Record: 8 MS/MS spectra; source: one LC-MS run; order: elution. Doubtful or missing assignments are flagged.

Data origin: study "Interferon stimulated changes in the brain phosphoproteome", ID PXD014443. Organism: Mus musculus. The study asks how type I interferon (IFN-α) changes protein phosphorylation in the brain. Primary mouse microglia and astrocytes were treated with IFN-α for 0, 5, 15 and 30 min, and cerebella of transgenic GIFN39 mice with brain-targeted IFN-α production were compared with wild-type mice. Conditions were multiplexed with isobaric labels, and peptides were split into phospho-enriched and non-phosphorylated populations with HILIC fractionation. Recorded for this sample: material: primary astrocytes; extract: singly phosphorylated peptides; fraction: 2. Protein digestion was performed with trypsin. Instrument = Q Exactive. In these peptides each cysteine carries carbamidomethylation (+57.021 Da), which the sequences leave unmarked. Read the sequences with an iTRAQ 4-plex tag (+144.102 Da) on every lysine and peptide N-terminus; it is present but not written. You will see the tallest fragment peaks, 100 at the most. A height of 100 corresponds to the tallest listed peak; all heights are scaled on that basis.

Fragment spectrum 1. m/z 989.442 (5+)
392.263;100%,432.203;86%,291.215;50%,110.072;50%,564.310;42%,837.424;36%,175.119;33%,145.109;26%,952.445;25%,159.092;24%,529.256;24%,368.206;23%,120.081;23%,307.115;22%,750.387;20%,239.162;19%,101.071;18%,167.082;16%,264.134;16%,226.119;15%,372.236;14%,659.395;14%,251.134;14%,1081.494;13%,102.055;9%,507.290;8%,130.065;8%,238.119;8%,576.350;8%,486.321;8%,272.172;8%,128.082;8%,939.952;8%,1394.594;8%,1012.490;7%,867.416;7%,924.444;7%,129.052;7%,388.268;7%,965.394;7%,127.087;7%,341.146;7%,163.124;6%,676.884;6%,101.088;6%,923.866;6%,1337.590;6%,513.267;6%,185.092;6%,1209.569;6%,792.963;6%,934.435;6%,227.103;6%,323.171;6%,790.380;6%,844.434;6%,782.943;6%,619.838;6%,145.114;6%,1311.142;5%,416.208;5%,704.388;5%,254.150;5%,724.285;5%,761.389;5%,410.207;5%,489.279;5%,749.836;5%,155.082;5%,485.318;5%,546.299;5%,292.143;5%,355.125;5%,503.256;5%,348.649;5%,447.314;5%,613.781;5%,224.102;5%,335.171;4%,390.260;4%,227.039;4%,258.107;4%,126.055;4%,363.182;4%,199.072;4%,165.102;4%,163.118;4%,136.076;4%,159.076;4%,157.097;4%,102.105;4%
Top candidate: M(ox)AS(ph)PPPSGPPSAAHT(ph)PFHQSPVEEKSEPQDFQEDSWGDTK picked at isotope +2
Confidence: 0.35
Not ruled out: M(ox)AS(ph)PPPSGPPSAAHTPFHQS(ph)PVEEKSEPQDFQEDSWGDTK picked at isotope +2, probability 0.35; M(ox)AS(ph)PPPSGPPS(ph)AAHTPFHQSPVEEKSEPQDFQEDSWGDTK picked at isotope +2, probability 0.10; M(ox)AS(ph)PPPSGPPSAAHTPFHQSPVEEKS(ph)EPQDFQEDSWGDTK picked at isotope +2, probability 0.05
Localization is not certain.
Protein's organism: Mus musculus
Marked peaks for the leading candidate:
* 101.07 = Q immonium
* 102.06 = E immonium
* 110.07 = H immonium
* 120.08 = F immonium
* 127.09 = internal GP-28
* 145.11 = whole tag
* 155.08 = internal GP
* 157.10 = internal PS-28
* 159.08 = internal SA
* 159.09 = W immonium
* 167.08 = internal PS-18
* 185.09 = internal PS
* 226.12 = internal PQ
* 227.10 = internal EP
* 254.15 = y3(2+)
* 258.11 = internal QE
* 291.22 = y1
* 292.14 = b1
* 341.15 = internal PQD
* 363.18 = b2
* 392.26 = y2
* 410.21 = y6-18(2+)
* 432.20 = b3-98
* 489.28 = y3-18
* 507.29 = y3
* 529.26 = b4-98
* 546.30 = y4-18
* 564.31 = y4
* 724.29 = b5
* 750.39 = y5
* 837.42 = y6
* 867.42 = b8-98
* 934.44 = y7-18
* 952.45 = y7
* 965.39 = b8
* 1081.49 = y8

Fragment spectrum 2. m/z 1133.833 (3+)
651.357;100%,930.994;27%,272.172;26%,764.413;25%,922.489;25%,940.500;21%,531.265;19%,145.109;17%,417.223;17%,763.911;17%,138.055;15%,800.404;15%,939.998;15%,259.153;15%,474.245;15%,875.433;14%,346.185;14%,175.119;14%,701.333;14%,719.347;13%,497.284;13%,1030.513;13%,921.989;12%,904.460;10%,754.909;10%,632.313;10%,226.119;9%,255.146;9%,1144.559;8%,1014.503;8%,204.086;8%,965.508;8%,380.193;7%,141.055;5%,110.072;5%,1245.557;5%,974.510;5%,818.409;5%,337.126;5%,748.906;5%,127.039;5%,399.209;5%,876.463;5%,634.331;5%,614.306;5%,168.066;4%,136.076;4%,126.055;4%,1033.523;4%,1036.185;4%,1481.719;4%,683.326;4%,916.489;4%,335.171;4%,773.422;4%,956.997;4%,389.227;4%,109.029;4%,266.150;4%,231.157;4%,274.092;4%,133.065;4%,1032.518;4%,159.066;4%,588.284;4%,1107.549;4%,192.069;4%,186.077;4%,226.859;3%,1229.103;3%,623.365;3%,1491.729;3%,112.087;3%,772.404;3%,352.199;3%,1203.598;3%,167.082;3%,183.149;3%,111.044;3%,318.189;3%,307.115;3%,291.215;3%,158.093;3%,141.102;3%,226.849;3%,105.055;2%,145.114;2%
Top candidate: NSAGGTSVGWDS(ph)PPAS(ph)PLQRQPSS(ph)PGPQPR
Confidence: 0.90
Not ruled out: NSAGGTSVGWDS(ph)PPAS(ph)PLQRQPS(ph)SPGPQPR, probability 0.10
Localization is not certain.
Calculated monoisotopic mass: 3398.4605 Da
Protein's organism: Mus musculus
Marked peaks for the leading candidate:
* 112.09 = R-17 immonium
* 145.11 = whole tag
* 158.09 = y1-17
* 175.12 = y1
* 226.12 = internal QP
* 231.16 = a1
* 255.15 = y2-17
* 259.15 = b1
* 266.15 = internal PPA
* 272.17 = y2
* 318.19 = a2
* 346.19 = b2
* 380.19 = internal PGPQ
* 389.23 = a3
* 399.21 = b3-18
* 417.22 = b3
* 474.25 = b4
* 497.28 = y4
* 531.27 = b5
* 614.31 = b6-18
* 623.37 = internal PLQRQ
* 632.31 = b6
* 634.33 = y6-17
* 651.36 = y6
* 701.33 = b7-18
* 719.35 = b7
* 763.91 = y14-98(2+)
* 764.41 = y14-98(2+) M+1
* 800.40 = b8-18
* 818.41 = b8
* 875.43 = b9
* 904.46 = y9-98
* 1032.52 = y10-98
* 1033.52 = y10-98 M+1
* 1245.56 = b12-98

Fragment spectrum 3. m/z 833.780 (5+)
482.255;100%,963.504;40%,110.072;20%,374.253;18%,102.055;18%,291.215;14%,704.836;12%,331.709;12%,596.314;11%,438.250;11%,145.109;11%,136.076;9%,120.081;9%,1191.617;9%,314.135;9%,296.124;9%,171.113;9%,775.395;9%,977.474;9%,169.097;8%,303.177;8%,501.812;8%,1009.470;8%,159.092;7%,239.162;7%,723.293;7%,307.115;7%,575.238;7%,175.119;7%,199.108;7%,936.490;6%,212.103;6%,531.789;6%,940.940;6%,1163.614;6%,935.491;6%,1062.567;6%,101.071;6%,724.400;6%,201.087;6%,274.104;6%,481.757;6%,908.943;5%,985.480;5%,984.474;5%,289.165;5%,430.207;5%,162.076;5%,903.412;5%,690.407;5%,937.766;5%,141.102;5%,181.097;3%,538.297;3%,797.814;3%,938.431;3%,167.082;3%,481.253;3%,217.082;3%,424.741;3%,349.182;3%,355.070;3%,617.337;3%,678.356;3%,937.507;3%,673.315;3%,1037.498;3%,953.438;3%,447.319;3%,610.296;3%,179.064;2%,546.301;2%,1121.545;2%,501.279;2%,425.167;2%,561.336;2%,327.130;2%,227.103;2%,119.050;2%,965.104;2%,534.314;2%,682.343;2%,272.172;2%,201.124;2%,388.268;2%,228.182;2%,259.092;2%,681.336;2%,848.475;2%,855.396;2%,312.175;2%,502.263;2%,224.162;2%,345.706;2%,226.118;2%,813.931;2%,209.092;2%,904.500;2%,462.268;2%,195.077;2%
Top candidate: REFITGDVEPTDAESAWHS(ph)ENEEEDKLAGDM(ox)K picked at isotope +1
Confidence: 0.80
Not ruled out: REFITGDVEPTDAES(ph)AWHSENEEEDKLAGDM(ox)K picked at isotope +1, probability 0.05
Localization is not certain.
Protein's organism: Mus musculus
Marked peaks for the leading candidate:
* 102.06 = E immonium
* 110.07 = H immonium
* 120.08 = F immonium
* 145.11 = whole tag
* 159.09 = W immonium
* 171.11 = internal PT-28
* 181.10 = internal PT-18
* 199.11 = internal PT
* 201.09 = internal AE
* 209.09 = internal EP-18
* 217.08 = internal TD
* 227.10 = internal EP
* 259.09 = internal EE
* 274.10 = internal TGD
* 289.17 = b3(2+)
* 291.22 = y1
* 296.12 = internal PTD-18
* 314.14 = internal PTD
* 345.71 = b4(2+)
* 374.25 = y2-64
* 424.74 = b6(2+)
* 438.25 = y2
* 482.26 = b7(2+)
* 531.79 = b8(2+)
* 546.30 = y4-64
* 596.31 = b9(2+)
* 610.30 = y4
* 617.34 = y5-64
* 681.34 = y5
* 682.34 = y5 M+1
* 690.41 = b4
* 848.48 = b6
* 940.94 = y14-98(2+)
* 963.50 = b7
* 1009.47 = y15-98(2+)
* 1062.57 = b8
* 1163.61 = a9
* 1191.62 = b9

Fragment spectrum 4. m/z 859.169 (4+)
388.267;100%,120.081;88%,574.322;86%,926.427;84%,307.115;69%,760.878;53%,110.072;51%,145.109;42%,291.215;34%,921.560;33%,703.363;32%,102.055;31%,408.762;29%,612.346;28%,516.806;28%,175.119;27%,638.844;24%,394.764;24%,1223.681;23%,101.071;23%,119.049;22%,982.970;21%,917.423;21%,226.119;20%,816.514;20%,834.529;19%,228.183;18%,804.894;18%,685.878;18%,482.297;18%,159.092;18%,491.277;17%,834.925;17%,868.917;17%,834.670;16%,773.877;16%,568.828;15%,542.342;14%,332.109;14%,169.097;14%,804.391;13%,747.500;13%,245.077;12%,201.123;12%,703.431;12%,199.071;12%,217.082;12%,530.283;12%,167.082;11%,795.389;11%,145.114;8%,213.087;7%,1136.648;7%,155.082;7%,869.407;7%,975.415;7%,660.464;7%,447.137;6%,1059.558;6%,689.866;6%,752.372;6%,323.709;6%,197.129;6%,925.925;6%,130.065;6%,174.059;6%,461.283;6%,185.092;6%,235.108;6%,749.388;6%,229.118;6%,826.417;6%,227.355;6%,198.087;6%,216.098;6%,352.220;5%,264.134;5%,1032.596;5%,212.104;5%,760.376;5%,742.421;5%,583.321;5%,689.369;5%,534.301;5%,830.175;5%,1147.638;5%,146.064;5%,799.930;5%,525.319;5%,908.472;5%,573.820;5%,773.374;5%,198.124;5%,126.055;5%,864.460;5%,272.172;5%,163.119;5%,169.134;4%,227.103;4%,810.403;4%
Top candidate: TQKGLFS(ph)DEEDSEDLFSSQSSSKPK picked at isotope +1
Confidence: 0.99
Calculated monoisotopic mass: 3431.6469 Da
Protein's organism: Mus musculus
Marked peaks:
* 101.07 = Q immonium
* 102.06 = E immonium
* 120.08 = F immonium
* 145.11 = whole tag
* 198.09 = internal SQ-18
* 199.07 = internal SE-18
* 201.12 = internal DL-28
* 216.10 = internal SQ
* 217.08 = internal SE
* 229.12 = internal DL
* 235.11 = internal FS
* 245.08 = internal DE
* 291.22 = y1
* 323.71 = b3(2+)
* 332.11 = internal EDS
* 352.22 = b4(2+)
* 388.27 = y2
* 408.76 = b5(2+)
* 447.14 = internal DSED
* 461.28 = y6(2+)
* 482.30 = b6(2+)
* 516.81 = b7-98(2+)
* 534.30 = internal SSSK
* 568.83 = y8(2+)
* 574.32 = b8-98(2+)
* 612.35 = y9(2+)
* 638.84 = b9-98(2+)
* 660.46 = y3
* 685.88 = y10(2+)
* 703.36 = b10-98(2+)
* 703.43 = b4
* 742.42 = y11(2+)
* 747.50 = y4
* 760.88 = b11-98(2+)
* 799.93 = y12(2+)
* 804.39 = b12-98(2+)
* 804.89 = b12-98(2+) M+1
* 816.51 = b5
* 834.53 = y5
* 864.46 = y13(2+)
* 868.92 = b13-98(2+)
* 921.56 = y6
* 926.43 = b14-98(2+)
* 975.42 = b14(2+)
* 982.97 = b15-98(2+)
* 1136.65 = y8
* 1147.64 = b8-98
* 1223.68 = y9

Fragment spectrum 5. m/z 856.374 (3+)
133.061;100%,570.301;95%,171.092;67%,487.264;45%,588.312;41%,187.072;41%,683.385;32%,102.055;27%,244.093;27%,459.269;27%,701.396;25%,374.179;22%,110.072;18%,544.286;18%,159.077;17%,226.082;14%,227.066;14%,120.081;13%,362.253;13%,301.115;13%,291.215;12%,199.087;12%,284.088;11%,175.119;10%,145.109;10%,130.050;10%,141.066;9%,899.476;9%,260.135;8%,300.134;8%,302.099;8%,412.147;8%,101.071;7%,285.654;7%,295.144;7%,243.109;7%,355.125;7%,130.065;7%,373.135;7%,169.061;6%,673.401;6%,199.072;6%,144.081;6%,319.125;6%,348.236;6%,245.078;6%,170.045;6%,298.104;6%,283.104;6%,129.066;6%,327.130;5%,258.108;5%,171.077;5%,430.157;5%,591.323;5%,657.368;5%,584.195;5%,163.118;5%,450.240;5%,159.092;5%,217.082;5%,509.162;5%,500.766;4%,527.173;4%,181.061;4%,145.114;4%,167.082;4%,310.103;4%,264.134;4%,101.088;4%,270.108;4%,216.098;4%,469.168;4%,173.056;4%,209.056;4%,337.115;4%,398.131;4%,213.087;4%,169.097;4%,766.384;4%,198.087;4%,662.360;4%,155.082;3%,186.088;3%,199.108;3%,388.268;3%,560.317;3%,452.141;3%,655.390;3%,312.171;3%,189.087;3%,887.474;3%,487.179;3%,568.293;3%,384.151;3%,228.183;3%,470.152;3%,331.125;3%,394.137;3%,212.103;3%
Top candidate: DNLTLWT(ph)SDM(ox)QGDGEEQNK picked at isotope +2
Confidence: 0.35
Not ruled out: DNLTLWTS(ph)DM(ox)QGDGEEQNK picked at isotope +2, probability 0.25
Localization is not certain.
Marked peaks for the leading candidate:
* 101.07 = Q immonium
* 102.06 = E immonium
* 145.11 = whole tag
* 159.09 = W immonium
* 260.14 = b1
* 284.09 = internal DGE-18
* 291.22 = y1
* 301.12 = internal QGD
* 302.10 = internal DGE
* 374.18 = b2
* 459.27 = a3
* 487.26 = b3
* 560.32 = a4
* 570.30 = b4-18
* 588.31 = b4
* 662.36 = y4
* 673.40 = a5
* 683.39 = b5-18
* 701.40 = b5
* 887.47 = b6

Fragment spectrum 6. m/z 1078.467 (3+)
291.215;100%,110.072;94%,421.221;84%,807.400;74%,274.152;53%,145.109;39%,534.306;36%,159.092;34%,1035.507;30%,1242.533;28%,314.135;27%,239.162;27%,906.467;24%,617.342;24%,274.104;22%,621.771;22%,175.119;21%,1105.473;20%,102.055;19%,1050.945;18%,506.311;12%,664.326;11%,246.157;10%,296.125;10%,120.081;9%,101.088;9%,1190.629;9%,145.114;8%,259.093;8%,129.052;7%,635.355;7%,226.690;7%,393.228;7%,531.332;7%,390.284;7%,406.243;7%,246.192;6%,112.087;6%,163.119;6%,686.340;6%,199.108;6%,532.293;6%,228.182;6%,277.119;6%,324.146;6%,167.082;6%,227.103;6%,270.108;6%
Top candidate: EFITGDVEPTDAESAWHS(ph)ENEEEDK picked at isotope +1
Confidence: 0.99
Calculated monoisotopic mass: 3231.3649 Da
Protein's organism: Mus musculus
Marked peaks:
* 102.06 = E immonium
* 110.07 = H immonium
* 120.08 = F immonium
* 145.11 = whole tag
* 159.09 = W immonium
* 199.11 = internal PT
* 227.10 = internal EP
* 246.16 = a1
* 259.09 = internal EE
* 274.10 = internal TGD
* 274.15 = b1
* 291.22 = y1
* 296.13 = internal PTD-18
* 314.14 = internal PTD
* 324.15 = internal WH
* 393.23 = a2
* 406.24 = y2
* 421.22 = b2
* 506.31 = a3
* 534.31 = b3
* 617.34 = b4-18
* 621.77 = y9-98(2+)
* 635.36 = b4
* 664.33 = y4
* 807.40 = b6
* 906.47 = b7
* 1035.51 = b8
* 1105.47 = y8-98
* 1242.53 = y9-98

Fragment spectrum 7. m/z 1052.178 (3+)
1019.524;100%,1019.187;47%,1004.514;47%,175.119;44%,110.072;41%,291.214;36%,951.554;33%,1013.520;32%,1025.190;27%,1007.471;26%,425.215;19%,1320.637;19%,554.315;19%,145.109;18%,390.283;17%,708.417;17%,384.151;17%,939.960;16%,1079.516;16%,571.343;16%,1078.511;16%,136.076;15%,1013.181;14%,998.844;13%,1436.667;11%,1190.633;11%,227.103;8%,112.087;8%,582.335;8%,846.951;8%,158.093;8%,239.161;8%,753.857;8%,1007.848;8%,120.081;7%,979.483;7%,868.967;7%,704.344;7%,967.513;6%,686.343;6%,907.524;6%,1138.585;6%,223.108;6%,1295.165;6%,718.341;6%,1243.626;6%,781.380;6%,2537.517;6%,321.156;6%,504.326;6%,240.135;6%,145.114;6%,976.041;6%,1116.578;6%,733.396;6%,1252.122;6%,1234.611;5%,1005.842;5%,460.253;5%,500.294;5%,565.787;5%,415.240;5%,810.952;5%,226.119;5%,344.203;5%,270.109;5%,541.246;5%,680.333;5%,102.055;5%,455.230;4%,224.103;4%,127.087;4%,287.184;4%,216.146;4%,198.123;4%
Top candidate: AAGARPLTS(ph)PESLSRDLEAPEVQESYR picked at isotope +1
Confidence: 0.80
Not ruled out: AAGARPLT(ph)SPESLSRDLEAPEVQESYR picked at isotope +1, probability 0.15
Localization is not certain.
Protein's organism: Mus musculus
Marked peaks for the leading candidate:
* 102.06 = E immonium
* 112.09 = R-17 immonium
* 136.08 = Y immonium
* 145.11 = whole tag
* 158.09 = y1-17
* 175.12 = y1
* 216.15 = b1
* 287.18 = b2
* 321.16 = y2-17
* 344.20 = b3
* 415.24 = b4
* 425.22 = y3
* 554.32 = b5-17
* 571.34 = b5
* 718.34 = y12(2+)
* 781.38 = y6
* 810.95 = b15-98(2+)
* 939.96 = y16(2+)
* 951.55 = b9-98
* 1007.47 = y8
* 1019.19 = precursor-98(3+)
* 1019.52 = precursor-98(3+) M+1
* 1078.51 = y9
* 1079.52 = y9 M+1
* 1320.64 = y11

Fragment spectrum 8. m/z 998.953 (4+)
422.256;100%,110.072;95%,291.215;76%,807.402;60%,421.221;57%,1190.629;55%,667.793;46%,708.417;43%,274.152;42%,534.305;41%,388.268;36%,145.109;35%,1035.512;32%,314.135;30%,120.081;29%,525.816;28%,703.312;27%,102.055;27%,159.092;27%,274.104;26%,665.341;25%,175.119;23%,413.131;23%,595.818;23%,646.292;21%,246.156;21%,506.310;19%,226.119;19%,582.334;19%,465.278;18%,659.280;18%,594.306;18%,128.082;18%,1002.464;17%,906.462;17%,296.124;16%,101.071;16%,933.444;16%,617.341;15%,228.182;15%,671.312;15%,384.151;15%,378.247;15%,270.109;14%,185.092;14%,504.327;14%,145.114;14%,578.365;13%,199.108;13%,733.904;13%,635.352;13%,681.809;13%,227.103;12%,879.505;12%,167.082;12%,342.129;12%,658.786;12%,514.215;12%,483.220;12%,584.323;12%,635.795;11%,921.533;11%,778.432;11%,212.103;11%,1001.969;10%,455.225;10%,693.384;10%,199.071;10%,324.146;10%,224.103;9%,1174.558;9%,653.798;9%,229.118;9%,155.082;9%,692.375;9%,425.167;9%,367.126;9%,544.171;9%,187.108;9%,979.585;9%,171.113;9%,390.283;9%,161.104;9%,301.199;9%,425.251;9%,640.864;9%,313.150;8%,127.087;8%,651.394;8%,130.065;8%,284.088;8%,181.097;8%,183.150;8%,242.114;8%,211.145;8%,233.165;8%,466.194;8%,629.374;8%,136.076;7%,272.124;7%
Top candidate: EFITGDVEPTDAES(ph)AWHSENEEEDKLAGDMK picked at isotope +1
Confidence: 0.35
Not ruled out: EFITGDVEPTDAESAWHS(ph)ENEEEDKLAGDMK picked at isotope +1, probability 0.25; EFITGDVEPT(ph)DAESAWHSENEEEDKLAGDMK picked at isotope +1, probability 0.25
Localization is not certain.
Protein's organism: Mus musculus
Marked peaks for the leading candidate:
* 102.06 = E immonium
* 110.07 = H immonium
* 120.08 = F immonium
* 145.11 = whole tag
* 159.09 = W immonium
* 246.16 = a1
* 272.12 = internal GDV
* 274.10 = internal TGD
* 274.15 = b1
* 291.22 = y1
* 296.12 = internal PTD-18
* 314.14 = internal PTD
* 421.22 = b2
* 422.26 = y2
* 506.31 = a3
* 514.22 = internal PTDAE
* 525.82 = y7(2+)
* 534.31 = b3
* 594.31 = y4
* 617.34 = b4-18
* 635.35 = b4
* 665.34 = y5
* 692.38 = b5
* 693.38 = b5 M+1
* 778.43 = y6
* 807.40 = b6
* 906.46 = b7
* 933.44 = y14-17(2+)
* 1001.97 = y15-17(2+)
* 1002.46 = y15-17(2+) M+1
* 1035.51 = b8